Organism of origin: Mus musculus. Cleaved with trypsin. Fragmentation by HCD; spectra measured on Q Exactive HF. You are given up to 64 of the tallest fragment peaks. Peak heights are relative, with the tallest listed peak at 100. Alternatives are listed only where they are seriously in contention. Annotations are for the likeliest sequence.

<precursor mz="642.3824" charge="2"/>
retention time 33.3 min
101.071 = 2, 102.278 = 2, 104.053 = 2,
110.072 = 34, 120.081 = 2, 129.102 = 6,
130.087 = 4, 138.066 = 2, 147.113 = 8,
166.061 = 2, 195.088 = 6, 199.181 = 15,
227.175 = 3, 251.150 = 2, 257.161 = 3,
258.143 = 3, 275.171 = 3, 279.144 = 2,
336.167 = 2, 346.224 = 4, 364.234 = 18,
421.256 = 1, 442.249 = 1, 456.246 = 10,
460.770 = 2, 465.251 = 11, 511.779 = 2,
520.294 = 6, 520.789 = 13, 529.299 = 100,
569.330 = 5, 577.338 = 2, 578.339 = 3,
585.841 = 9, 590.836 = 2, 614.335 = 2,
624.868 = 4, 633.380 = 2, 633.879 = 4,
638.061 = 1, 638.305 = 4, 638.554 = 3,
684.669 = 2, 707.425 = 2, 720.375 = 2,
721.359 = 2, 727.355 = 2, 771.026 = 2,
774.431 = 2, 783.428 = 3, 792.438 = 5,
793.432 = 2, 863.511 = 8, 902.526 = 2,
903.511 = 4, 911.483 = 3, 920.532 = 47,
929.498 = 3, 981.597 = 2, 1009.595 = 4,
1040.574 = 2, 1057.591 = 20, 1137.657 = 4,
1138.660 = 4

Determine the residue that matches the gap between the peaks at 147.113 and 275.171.
A difference of 128.058 is observed; it matches glutamine (Q), residue mass 128.059.

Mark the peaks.
147.113 = y1 +K, 275.171 = y2 +Q, 707.425 = y5 +RYL, 863.511 = y7 +GV, 920.532 = y8 +G, 460.770 = y8²⁺, 1057.591 = y9 +H, 529.299 = y9²⁺, 585.841 = y10²⁺ +I, 227.175 = b2 +LI, 364.234 = b3 +H, 421.256 = b4 +G, 1009.595 = b9, 1137.657 = b10 +Q, 569.330 = b10²⁺, 129.102 = y1-H2O, 130.087 = y1-NH3, 257.161 = y2-H2O, 258.143 = y2-NH3, 903.511 = y8-NH3, 1040.574 = y9-NH3, 520.789 = y9-NH3²⁺, 346.224 = b3-H2O, 199.181 = a2, 981.597 = a9, 633.380 = parent-H2O²⁺, 195.088 = int HG, 251.150 = int IH, 101.071 = immonium Q, 110.072 = immonium H, 1138.660 = b10+i

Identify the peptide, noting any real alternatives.
LIHGGVRYLQK
Estimated probability: 0.99

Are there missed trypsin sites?
1 left uncut: after R7.

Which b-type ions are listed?
b2, b3, b4, b9 and b10.

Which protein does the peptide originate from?
Glycerol-3-phosphate dehydrogenase, mitochondrial (Gpd2, Q64521), residues 114 to 124.